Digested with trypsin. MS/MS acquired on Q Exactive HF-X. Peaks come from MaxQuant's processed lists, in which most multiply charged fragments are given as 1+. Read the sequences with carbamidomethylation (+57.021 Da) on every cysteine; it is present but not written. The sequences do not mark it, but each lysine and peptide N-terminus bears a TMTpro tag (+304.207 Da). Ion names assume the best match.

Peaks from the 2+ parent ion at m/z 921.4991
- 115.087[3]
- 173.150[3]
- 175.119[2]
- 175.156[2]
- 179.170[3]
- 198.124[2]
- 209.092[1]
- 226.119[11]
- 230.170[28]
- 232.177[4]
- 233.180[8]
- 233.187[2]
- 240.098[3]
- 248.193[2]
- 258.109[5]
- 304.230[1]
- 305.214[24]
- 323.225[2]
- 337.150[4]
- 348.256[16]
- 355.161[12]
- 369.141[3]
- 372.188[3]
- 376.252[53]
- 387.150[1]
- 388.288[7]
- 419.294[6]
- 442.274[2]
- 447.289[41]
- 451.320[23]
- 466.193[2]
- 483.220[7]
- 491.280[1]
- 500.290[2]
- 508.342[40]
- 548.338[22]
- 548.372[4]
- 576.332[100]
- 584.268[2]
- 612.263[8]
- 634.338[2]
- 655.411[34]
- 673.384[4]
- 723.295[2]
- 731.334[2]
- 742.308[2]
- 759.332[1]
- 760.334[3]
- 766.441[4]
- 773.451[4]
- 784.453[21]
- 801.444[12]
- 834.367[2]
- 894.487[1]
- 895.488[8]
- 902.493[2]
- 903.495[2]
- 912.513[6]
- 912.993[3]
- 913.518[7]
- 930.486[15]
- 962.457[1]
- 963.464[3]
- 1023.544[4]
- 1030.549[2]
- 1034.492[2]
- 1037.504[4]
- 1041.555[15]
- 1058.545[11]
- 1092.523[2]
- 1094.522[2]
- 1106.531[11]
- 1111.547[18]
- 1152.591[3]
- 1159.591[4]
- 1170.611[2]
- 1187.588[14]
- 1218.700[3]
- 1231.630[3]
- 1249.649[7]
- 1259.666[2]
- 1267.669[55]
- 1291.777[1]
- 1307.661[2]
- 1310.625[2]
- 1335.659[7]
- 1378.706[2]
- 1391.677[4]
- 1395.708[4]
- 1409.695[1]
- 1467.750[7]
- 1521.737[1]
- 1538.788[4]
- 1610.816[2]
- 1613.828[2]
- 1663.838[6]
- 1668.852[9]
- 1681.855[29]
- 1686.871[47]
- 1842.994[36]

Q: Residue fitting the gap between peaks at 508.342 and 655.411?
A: The separation is 147.069, consistent with phenylalanine (F) at residue mass 147.068.

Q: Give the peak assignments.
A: 198.124 (int(PQ-CO)), 226.119 (int(PQ)), 240.098 (int(QE-H2O)), 258.109 (int(QE)), 305.214 (tag ion), 337.150 (int(EPQ-H2O)), 348.256 (a1), 355.161 (int(EPQ)), 369.141 (int(EQE-H2O)), 376.252 (b1), 387.150 (int(EQE)), 419.294 (a2), 447.289 (b2), 451.320 (y1), 483.220 (int(PQEQ)), 508.342 (y2), 548.338 (a3), 576.332 (b3), 612.263 (int(PQEQE)), 655.411 (y3), 673.384 (b4), 759.332 (int(PQEQEF)), 766.441 (y4-H2O), 773.451 (a5), 784.453 (y4), 801.444 (b5), 895.488 (y5-NH3), 902.493 (a6), 903.495 (a6 13C), 912.513 (y5), 912.993 (precursor-NH3^2), 930.486 (b6), 1023.544 (y6-H2O), 1030.549 (a7), 1041.555 (y6), 1058.545 (b7), 1152.591 (y7-NH3), 1159.591 (a8), 1187.588 (b8), 1249.649 (y8-NH3), 1391.677 (b10), 1395.708 (y9)

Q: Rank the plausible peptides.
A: AAEPQEQEFGK
Confidence in the match: 99%

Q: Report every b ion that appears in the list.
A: b1, b2, b3, b4, b5, b6, b7, b8 and b10.

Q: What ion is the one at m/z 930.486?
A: m/z: 930.486 | Ion: b6 | Description: the first 6 residues (AAEPQE), charge 1+

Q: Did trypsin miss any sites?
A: It has none.